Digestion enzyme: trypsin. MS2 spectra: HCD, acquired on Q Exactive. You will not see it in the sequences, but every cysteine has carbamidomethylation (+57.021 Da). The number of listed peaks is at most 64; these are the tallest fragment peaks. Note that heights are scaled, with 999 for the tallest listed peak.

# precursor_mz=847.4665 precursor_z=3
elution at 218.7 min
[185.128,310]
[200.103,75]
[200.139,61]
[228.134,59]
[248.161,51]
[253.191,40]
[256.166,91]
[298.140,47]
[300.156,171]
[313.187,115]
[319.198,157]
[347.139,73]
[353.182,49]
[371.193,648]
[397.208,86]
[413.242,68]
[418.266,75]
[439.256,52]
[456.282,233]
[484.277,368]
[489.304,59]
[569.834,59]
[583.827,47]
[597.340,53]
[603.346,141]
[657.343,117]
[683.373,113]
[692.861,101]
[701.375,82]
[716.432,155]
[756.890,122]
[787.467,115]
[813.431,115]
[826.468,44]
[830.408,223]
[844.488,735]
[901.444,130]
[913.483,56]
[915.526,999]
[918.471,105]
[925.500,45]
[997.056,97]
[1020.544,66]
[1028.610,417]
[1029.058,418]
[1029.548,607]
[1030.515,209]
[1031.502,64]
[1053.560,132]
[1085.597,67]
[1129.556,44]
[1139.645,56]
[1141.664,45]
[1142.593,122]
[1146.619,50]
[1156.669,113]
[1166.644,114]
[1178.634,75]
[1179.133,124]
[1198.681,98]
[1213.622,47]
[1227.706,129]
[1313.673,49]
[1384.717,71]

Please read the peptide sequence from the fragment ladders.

The precursor appears at m/z 847.4665 with charge 3+; its neutral mass is 2539.378 Da.

From the C-terminus, the y series, with water plus one proton (19.018) as its origin:
y2 248.161: +229.143 = a gap that fits K + T (order open)
y3 319.198: +71.037 = A
y4 418.266: +99.068 = V
y5 489.304: +71.038 = A
y6 603.346: +114.042 = N
y7 716.432: +113.086 = L/I
y8 787.467: +71.035 = A
y9 844.488: +57.021 = G
y10 915.526: +71.038 = A
y11 1028.610: +113.084 = L/I
y12 1156.669: +128.059 = Q
y13 1227.706: +71.037 = A
From the last y ion up to MH+: 1312.68 = a gap, left open

b ladder, starting at 1.007 for a proton, read from the N-terminus:
b2 185.128: +184.121 = a gap that fits A + L/I (order open)
b3 256.166: +71.038 = A
b4 371.193: +115.027 = D
b5 484.277: +113.084 = L/I
b ion 925.500: +441.223 = a gap, left open
b ion 1053.560: +128.060 = Q
b ion 1166.644: +113.084 = L/I
b ion 1313.673: +147.029 = M(+15.99)
b ion 1384.717: +71.044 = A

These steps get as far as [184.121]ADL[441.223]QLM[Oxidation]AQLAGALNAVA[229.143], leaving the gaps open. Mass does not tell L from I, so L stands for either.

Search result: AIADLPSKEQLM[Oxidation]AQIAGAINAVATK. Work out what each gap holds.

AI accounts for the 184.121 gap (calc. 184.121).
PSKE accounts for the 441.223 gap (calc. 441.222).
TK accounts for the 229.143 gap (calc. 229.143).
Whole peptide: calculated 2539.368 Da, measured 2539.378.

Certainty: high
Fragment annotation:
248.161	y2
319.198	y3
418.266	y4
489.304	y5
603.346	y6
716.432	y7
787.467	y8
844.488	y9
915.526	y10
1028.610	y11
1156.669	y12
1227.706	y13
1029.058	y20²⁺
1085.597	y21²⁺
1178.634	y23²⁺
185.128	b2
256.166	b3
371.193	b4
484.277	b5
925.500	b9
1053.560	b10
1166.644	b11
583.827	b11²⁺
1313.673	b12
657.343	b12²⁺
1384.717	b13
692.861	b13²⁺
756.890	b14²⁺
813.431	b15²⁺
1139.645	y12-NH3
569.834	y12-H2O²⁺
997.056	y20-CH4SO²⁺
1020.544	y20-NH3²⁺
353.182	b4-H2O
456.282	a5
200.103	int. AQ
200.139	int. IN-CO
228.134	int. IN
300.156	int. IAD
313.187	int. PSK
347.139	int. M[Oxidation]AQ
397.208	int. ADLP
413.242	int. IADL
683.373	int. PSKEQL
1179.133	y23²⁺ M+1